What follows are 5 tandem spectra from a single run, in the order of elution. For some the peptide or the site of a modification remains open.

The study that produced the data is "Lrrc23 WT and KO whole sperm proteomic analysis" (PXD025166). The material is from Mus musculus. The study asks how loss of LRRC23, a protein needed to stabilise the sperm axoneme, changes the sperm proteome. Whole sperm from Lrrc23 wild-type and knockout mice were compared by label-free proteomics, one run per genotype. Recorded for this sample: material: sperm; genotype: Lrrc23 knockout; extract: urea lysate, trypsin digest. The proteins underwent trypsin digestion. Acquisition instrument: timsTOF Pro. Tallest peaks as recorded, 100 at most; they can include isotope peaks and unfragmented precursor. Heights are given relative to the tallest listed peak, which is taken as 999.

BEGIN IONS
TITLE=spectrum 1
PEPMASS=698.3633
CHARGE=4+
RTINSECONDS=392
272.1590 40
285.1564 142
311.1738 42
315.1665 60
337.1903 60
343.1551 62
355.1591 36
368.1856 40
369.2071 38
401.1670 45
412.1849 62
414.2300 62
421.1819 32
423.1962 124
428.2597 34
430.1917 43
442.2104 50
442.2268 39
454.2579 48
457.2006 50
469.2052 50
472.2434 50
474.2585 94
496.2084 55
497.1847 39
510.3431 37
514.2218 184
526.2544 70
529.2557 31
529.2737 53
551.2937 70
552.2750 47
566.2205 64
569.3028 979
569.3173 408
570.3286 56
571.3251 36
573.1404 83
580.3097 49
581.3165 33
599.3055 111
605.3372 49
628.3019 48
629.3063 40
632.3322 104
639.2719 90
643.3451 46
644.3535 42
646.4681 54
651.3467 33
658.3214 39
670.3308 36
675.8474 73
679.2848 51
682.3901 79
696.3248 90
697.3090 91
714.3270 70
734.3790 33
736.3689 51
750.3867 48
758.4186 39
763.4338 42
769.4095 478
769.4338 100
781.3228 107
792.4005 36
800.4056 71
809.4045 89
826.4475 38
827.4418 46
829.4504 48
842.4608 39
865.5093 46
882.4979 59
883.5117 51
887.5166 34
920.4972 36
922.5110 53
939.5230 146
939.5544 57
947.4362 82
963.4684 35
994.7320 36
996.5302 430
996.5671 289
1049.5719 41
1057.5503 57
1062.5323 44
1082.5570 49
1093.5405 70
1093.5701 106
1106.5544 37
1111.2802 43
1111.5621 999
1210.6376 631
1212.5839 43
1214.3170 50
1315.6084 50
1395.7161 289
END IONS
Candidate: not identified

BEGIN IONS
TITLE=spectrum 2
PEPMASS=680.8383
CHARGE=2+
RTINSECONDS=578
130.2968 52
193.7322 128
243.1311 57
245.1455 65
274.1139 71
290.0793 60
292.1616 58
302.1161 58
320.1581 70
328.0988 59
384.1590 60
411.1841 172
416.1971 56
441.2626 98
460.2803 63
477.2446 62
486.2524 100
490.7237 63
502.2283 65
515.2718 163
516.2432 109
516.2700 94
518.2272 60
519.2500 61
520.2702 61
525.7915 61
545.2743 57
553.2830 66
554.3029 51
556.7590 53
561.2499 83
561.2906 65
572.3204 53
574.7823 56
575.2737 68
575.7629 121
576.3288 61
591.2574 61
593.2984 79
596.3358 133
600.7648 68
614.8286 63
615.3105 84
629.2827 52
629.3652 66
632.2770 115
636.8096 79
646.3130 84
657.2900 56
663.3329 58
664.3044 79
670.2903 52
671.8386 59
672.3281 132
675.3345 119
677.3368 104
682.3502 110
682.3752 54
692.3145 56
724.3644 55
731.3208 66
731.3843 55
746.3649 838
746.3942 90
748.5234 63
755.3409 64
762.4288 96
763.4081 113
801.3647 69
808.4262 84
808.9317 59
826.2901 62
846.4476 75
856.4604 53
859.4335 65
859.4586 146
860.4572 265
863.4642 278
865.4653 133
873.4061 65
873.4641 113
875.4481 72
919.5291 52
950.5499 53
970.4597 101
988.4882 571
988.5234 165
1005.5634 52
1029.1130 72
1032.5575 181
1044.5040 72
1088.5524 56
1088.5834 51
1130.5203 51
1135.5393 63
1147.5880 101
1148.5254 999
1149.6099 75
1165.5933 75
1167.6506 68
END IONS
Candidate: VLC[+57.0215]ELADLQD[+57.0215]K
Confidence: doubtful
Other contenders: VLC[+57.0215]ELAD[+57.0215]LQDK (doubtful)
Assignments (top candidate):
  502.2283 b4
  516.2432 internal LC[+57.0215]EL
  615.3105 b5
  671.8386 prec-H2O²⁺
  672.3281 prec-NH3²⁺
  675.3345 y5
  746.3649 y6
  801.3647 b7
  859.4586 y7
  988.4882 y8
  1130.5203 y9-H2O
  1148.5254 y9

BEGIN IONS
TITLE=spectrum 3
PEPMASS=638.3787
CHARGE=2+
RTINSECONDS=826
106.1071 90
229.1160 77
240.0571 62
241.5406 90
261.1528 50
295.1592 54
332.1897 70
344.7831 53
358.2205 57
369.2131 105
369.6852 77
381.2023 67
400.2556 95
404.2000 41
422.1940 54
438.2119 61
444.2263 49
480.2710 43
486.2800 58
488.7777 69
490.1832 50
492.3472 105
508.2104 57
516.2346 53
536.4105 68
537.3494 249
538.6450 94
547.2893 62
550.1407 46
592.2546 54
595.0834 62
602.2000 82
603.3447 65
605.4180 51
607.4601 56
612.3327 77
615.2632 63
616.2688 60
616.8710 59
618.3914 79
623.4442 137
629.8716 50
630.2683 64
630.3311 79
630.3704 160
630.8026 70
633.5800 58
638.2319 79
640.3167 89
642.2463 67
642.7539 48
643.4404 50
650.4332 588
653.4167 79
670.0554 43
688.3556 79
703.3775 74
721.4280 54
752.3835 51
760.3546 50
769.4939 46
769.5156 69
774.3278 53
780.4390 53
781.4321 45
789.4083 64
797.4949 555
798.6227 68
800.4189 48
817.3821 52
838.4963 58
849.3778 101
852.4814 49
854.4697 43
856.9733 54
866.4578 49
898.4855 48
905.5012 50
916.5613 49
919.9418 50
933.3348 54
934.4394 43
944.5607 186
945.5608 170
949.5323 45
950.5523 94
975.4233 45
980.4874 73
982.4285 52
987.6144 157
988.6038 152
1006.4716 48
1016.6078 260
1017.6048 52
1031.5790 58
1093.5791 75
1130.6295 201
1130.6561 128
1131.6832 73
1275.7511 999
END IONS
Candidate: [+57.0215]-RIPILFFANK
Confidence: leaning
Assignments:
  261.1528 y2
  332.1897 y3
  537.3494 b4
  629.8716 prec-NH3²⁺
  650.4332 b5
  797.4949 b6
  852.4814 y7
  916.5613 a7
  944.5607 b7
  945.5608 b7 13C
  949.5323 y8
  1275.7511 prec

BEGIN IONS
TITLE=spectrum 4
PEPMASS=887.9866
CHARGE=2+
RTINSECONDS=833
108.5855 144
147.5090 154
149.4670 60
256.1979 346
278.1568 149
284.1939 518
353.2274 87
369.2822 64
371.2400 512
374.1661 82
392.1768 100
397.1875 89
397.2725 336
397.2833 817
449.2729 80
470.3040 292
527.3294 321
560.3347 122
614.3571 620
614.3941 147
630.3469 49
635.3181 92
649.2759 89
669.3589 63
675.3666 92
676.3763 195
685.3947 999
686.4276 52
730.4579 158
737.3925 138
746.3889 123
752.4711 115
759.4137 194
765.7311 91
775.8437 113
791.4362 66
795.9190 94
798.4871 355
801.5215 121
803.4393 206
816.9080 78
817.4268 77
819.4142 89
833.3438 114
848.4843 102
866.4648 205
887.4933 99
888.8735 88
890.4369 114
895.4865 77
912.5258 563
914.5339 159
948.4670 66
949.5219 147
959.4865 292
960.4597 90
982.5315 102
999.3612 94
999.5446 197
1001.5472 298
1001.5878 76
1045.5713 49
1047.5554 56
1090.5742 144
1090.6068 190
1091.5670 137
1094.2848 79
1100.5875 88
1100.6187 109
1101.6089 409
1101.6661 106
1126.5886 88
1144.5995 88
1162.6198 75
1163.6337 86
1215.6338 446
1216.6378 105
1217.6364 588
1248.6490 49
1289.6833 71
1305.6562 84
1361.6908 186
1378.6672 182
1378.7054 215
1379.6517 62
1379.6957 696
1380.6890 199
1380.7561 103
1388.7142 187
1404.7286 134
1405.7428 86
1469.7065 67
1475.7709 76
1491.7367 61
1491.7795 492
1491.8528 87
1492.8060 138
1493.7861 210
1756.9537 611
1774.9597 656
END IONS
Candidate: [+57.0215]-LLIYDTSNLASGVPVR
Confidence: tentative
Assignments:
  256.1979 a2
  284.1939 b2
  353.2274 y3-H2O
  369.2822 a3
  371.2400 y3
  397.2833 b3
  470.3040 y4
  527.3294 y5
  560.3347 b4
  614.3571 y6
  675.3666 b5
  685.3947 y7
  737.3925 y14-H2O²⁺
  746.3889 y14²⁺
  798.4871 y8
  895.4865 y9-NH3
  912.5258 y9
  959.4865 b8-H2O
  960.4597 b8-NH3
  982.5315 y10-NH3
  999.5446 y10
  1090.5742 b9
  1100.6187 y11
  1144.5995 b10-NH3
  1215.6338 y12
  1216.6378 y12 13C
  1248.6490 b11
  1305.6562 b12
  1361.6908 y13-NH3
  1378.7054 y13
  1404.7286 b13
  1405.7428 b13 13C
  1491.7795 y14
  1774.9597 prec

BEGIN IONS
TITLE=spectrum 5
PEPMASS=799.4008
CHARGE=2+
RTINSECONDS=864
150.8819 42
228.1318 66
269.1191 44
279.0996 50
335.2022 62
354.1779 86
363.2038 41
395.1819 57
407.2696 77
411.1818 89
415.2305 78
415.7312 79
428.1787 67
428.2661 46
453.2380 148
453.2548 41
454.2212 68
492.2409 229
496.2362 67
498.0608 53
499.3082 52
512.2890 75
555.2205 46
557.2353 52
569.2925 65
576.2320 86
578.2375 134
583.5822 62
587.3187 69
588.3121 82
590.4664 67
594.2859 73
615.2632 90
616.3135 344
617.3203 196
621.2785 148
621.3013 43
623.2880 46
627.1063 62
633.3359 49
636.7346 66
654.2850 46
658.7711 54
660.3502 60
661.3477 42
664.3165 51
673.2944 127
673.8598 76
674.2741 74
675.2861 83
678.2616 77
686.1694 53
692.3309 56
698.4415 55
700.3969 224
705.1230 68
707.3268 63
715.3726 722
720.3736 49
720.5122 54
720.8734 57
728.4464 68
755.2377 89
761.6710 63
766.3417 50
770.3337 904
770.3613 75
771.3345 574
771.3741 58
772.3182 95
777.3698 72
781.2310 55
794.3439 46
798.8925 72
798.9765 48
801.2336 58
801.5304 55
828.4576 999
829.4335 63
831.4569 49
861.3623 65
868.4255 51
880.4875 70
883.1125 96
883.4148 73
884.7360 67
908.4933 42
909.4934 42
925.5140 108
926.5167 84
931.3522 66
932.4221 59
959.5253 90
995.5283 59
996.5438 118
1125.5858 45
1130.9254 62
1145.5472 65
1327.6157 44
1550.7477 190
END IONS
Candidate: not identified